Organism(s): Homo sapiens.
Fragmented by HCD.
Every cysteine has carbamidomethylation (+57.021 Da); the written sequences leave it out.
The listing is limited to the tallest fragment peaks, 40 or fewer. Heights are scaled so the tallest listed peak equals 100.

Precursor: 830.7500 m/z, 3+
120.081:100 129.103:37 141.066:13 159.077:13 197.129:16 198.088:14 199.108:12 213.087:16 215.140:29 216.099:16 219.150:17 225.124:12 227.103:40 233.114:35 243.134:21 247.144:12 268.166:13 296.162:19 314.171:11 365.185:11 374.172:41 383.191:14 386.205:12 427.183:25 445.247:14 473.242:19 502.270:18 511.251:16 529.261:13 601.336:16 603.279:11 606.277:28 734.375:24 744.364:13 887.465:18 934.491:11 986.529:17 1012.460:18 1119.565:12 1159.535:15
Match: ELASQPDVDGFLVGGASLKPEFVD, fairly confident
Molecular formula: C112H172N26O38
Monoisotopic mass: 2489.2326 Da
Error: -1.8 ppm
Bond coverage: 10 of 23
Organism: Homo sapiens
Neutral mass: 2489.228 Da
Peak labels:
233.114 y2
606.277 y5
734.375 y6
934.491 y8
1119.565 y11
243.134 b2
314.171 b3
529.261 b5
1012.460 b10
1159.535 b11
225.124 b2-H2O
296.162 b3-H2O
383.191 b4-H2O
511.251 b5-H2O
215.140 a2
141.066 internal-AS-H2O
159.077 internal-AS
198.088 internal-SQ-H2O
199.108 internal-PE-CO
213.087 internal-PD
216.099 internal-SQ
219.150 internal-FV-CO
227.103 internal-PE
247.144 internal-FV
374.172 internal-PEF
427.183 internal-PDVD
473.242 internal-PEFV
502.270 internal-KPEF
120.081 immonium F